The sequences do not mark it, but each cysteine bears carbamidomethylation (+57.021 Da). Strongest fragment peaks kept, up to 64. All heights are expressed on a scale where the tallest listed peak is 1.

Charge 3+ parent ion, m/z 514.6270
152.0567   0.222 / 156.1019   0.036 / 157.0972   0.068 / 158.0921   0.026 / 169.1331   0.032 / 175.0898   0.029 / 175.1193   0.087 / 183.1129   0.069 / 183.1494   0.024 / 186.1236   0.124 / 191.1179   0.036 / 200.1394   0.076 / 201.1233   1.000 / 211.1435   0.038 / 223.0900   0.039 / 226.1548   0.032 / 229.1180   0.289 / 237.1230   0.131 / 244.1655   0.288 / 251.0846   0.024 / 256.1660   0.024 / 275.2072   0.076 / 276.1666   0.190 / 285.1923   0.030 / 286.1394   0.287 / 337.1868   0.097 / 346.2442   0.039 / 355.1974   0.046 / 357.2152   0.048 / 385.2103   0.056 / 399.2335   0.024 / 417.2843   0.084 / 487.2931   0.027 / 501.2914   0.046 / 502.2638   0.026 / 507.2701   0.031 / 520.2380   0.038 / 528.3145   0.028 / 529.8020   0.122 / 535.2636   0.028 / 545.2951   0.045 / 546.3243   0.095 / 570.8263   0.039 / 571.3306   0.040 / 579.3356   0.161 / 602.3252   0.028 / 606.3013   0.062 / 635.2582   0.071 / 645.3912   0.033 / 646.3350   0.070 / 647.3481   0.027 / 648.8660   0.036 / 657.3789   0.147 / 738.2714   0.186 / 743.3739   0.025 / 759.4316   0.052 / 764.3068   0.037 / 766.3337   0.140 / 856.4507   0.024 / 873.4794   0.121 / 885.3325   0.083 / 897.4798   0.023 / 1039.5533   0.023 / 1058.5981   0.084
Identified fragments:
  275.21 y2
  346.24 y3
  417.28 y4
  546.32 y5
  645.39 y6
  759.43 y7
  873.48 y8
  501.29 y9(2+)
  1058.60 y10
  529.80 y10(2+)
  579.34 y11(2+)
  657.38 y13(2+)
  229.12 b2
  286.14 b3
  385.21 b4
  897.48 b9
  528.31 y5-H2O
  856.45 y8-NH3
  570.83 y11-NH3(2+)
  648.87 y13-NH3(2+)
  201.12 a2
  357.22 a4
  157.10 GV internal
  186.12 GK internal
  200.14 AK internal
  256.17 GVV internal
  285.19 VGK internal
  399.23 VGKN internal
  571.33 y11-NH3(2+)+i
Shortlist: {"DLGVVGKNNVEAAKK": 0.99}
Modifications: none
Chemical formula: C66H116N20O22
Precursor error: +1.2 ppm
Cleavages seen: 12 of 14
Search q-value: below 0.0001
Protein match: Large ribosomal subunit protein uL18 (rplR, Q5LW42)
Location: 61-75
Stretches of unproven order: D1-L2

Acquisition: Species listed for the study: Alteromonas macleodii and Ruegeria pomeroyi DSS-3. Protease: trypsin. Data acquired on Orbitrap Fusion.